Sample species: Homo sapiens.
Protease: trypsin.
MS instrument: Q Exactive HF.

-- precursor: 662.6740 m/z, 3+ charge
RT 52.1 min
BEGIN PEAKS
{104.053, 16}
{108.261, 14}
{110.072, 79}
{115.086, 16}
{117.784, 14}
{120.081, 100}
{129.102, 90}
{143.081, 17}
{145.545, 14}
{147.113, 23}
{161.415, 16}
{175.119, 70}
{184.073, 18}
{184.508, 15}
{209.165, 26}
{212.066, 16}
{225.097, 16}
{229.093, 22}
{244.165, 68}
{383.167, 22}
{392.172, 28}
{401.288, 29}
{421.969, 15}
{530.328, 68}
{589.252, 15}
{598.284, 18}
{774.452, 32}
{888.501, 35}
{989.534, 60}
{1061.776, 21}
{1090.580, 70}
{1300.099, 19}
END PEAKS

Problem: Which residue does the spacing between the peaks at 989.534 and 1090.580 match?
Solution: Gap: 101.046 | Match: threonine (T) | Residue mass: 101.048

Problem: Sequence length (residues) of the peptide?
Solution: 17 residues.

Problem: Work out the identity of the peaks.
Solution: 104.053 imm M, 110.072 imm H, 175.119 y1+, 212.066 b2-NH3+, 225.097 int. SH, 229.093 b2+, 383.167 b7-H2O++, 392.172 b7++, 401.288 y3+, 530.328 y4+, 774.452 y6+, 888.501 y7+, 989.534 y8+, 1090.580 y9+

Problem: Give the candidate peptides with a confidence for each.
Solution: NNKDSHSLTTNIMEILR 0.99

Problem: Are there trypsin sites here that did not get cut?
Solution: Missed sites: 1, after K3.